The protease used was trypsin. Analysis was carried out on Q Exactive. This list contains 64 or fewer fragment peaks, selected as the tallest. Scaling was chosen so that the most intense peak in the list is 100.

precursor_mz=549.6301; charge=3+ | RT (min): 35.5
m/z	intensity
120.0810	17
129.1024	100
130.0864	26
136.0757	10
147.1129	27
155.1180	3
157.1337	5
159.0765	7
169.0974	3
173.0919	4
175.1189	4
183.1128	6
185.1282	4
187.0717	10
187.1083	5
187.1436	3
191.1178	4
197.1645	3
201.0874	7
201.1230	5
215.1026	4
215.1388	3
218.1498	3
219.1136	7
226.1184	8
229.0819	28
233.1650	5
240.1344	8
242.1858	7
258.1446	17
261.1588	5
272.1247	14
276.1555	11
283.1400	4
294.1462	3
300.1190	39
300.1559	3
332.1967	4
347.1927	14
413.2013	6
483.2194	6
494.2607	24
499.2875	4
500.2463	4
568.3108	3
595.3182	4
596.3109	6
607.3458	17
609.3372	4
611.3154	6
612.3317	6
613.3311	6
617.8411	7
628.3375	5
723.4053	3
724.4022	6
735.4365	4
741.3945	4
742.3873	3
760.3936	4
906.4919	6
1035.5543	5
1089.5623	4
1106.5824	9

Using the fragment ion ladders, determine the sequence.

With a charge of 3+, the precursor at m/z 549.6301 amounts to 1645.868 Da as a neutral molecule.

y ladder, starting at 19.018 for water plus a proton, read from the C-terminus:
y1 147.1129: +128.0951 = K
y2 276.1555: +129.0426 = E
y3 347.1927: +71.0372 = A
y4 494.2607: +147.0680 = F
y5 607.3458: +113.0851 = L/I
y6 735.4365: +128.0907 = K
y? 1035.5543: +300.1178 = a gap that fits H + Y, or N + W (order open)
y? 1106.5824: +71.0281 = A
Remainder from the last y ion to MH+: 540.29 = an open gap

b series read N-terminus first; origin at a proton (1.007):
b2 229.0819: +228.0746 = a gap that fits M + P, or N + N (order open)
b3 300.1190: +71.0371 = A
b4 413.2013: +113.0823 = L/I
b6 612.3317: +199.1304 = a gap that fits A + K (order open)

Across the two ladders, b 413.2013 to the complement of y 1106.5824: 128.10 = K

What the steps support is [gap 228.0746]ALKA[gap 300.1178]KLFAEK; they leave the rest open. L stands for leucine or isoleucine, which have the same mass.

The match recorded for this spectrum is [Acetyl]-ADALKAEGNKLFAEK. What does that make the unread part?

Gap 228.0746 -> [Acetyl]-AD (228.075)
Gap 300.1178 -> EGN (300.107)
Calculated mass 1645.868 Da; observed 1645.868 Da.

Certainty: 99%
Assignments:
| m/z | ion |
|---|---|
| 120.0810 | F immonium |
| 129.1024 | y(1)-18 |
| 130.0864 | y(1)-17 |
| 147.1129 | y(1) |
| 157.1337 | AL-28 internal |
| 159.0765 | DA-28 internal |
| 185.1282 | AL internal |
| 187.0717 | DA internal |
| 191.1178 | FA-28 internal |
| 201.0874 | a(2) |
| 219.1136 | FA internal |
| 229.0819 | b(2) |
| 233.1650 | LF-28 internal |
| 242.1858 | LK internal |
| 258.1446 | y(2)-18 |
| 261.1588 | LF internal |
| 272.1247 | a(3) |
| 276.1555 | y(2) |
| 300.1190 | b(3) |
| 300.1559 | DAL internal |
| 332.1967 | LFA internal |
| 347.1927 | y(3) |
| 413.2013 | b(4) |
| 494.2607 | y(4) |
| 568.3108 | b(11)-18^2 |
| 607.3458 | y(5) |
| 612.3317 | b(6) |
| 617.8411 | y(11)^2 |
| 735.4365 | y(6) |
| 1035.5543 | y(9) |
| 1089.5623 | y(10)-17 |
| 1106.5824 | y(10) |